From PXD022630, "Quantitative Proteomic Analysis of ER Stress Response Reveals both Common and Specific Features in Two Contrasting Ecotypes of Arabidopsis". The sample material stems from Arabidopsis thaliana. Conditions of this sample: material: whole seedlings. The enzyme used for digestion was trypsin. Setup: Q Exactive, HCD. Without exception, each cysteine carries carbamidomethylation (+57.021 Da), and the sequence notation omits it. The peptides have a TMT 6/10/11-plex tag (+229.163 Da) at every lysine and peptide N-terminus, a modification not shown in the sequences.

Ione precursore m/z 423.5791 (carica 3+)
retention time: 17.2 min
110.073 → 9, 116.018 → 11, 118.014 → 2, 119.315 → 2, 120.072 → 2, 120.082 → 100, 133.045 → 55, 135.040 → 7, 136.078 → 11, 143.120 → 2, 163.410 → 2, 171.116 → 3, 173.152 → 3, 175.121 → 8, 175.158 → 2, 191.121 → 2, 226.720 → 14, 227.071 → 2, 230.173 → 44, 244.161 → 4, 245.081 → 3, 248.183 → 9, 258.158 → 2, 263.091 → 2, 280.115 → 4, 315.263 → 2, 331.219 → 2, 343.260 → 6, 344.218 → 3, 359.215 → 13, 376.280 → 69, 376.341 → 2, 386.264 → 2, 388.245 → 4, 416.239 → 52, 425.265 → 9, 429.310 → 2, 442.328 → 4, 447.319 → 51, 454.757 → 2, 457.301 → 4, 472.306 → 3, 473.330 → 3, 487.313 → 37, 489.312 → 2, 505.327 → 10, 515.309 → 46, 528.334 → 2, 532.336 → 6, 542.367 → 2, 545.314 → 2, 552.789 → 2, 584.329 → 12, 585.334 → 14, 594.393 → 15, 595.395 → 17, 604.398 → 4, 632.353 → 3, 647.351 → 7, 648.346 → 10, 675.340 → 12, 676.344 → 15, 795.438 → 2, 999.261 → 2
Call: EGVCFAK
Assignment confidence: 0.99
PTMs: only the fixed ones
Formula: C51[13C]8H95N11[15N]2O15S
Calculated monoisotopic mass: 1267.7000 Da
Error: +12.1 ppm
Matched intensity: 67%
Backbone bonds with an ion: 6 of 6
Neutral mass: 1267.715 Da
Residues whose order the peaks leave open: none
Fragment assignments:
120.082 immonium F
133.045 immonium C(cam)
230.173 whole tag
331.219 a1
359.215 b1
376.280 y1
388.245 a2
416.239 b2
429.310 y2-H2O
447.319 y2
487.313 a3
515.309 b3
594.393 y3
647.351 a4
675.340 b4